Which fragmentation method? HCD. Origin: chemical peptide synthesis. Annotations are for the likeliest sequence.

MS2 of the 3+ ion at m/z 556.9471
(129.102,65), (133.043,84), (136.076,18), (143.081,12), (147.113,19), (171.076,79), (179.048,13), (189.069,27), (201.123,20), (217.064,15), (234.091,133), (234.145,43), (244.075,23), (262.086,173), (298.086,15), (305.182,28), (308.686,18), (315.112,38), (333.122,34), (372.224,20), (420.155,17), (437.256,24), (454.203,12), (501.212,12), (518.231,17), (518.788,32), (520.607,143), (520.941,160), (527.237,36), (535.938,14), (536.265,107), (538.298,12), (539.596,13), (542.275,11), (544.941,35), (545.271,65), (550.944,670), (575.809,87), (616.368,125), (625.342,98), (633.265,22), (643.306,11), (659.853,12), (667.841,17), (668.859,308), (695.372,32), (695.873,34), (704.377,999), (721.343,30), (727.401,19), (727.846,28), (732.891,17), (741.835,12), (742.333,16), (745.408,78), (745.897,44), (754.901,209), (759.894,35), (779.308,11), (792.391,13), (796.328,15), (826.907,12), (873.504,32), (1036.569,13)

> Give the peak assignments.
| m/z | ion |
|---|---|
| 147.113 | y1 |
| 234.145 | y2 |
| 305.182 | y3 |
| 616.368 | y6 |
| 308.686 | y6++ |
| 745.408 | y7 |
| 873.504 | y8 |
| 437.256 | y8++ |
| 1036.569 | y9 |
| 518.788 | y9++ |
| 575.809 | y10++ |
| 625.342 | y11++ |
| 668.859 | y12++ |
| 704.377 | y13++ |
| 754.901 | y14++ |
| 262.086 | b2 |
| 333.122 | b3 |
| 420.155 | b4 |
| 633.265 | b6 |
| 796.328 | b7 |
| 527.237 | b9++ |
| 129.102 | y1-H2O |
| 201.123 | y4-NH3++ |
| 727.401 | y7-H2O |
| 659.853 | y12-H2O++ |
| 695.372 | y13-H2O++ |
| 745.897 | y14-H2O++ |
| 244.075 | b2-H2O |
| 315.112 | b3-H2O |
| 501.212 | b5-H2O |
| 779.308 | b7-NH3 |
| 454.203 | b8-NH3++ |
| 518.231 | b9-H2O++ |
| 133.043 | a1 |
| 234.091 | a2 |
| 550.944 | precursor-H2O+++ |
| 136.076 | imm(Y) |
| 695.873 | y13-H2O++ 13C |

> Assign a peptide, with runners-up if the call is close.
1) C[+57.0215]TASVNYKEPTLASK (0.99)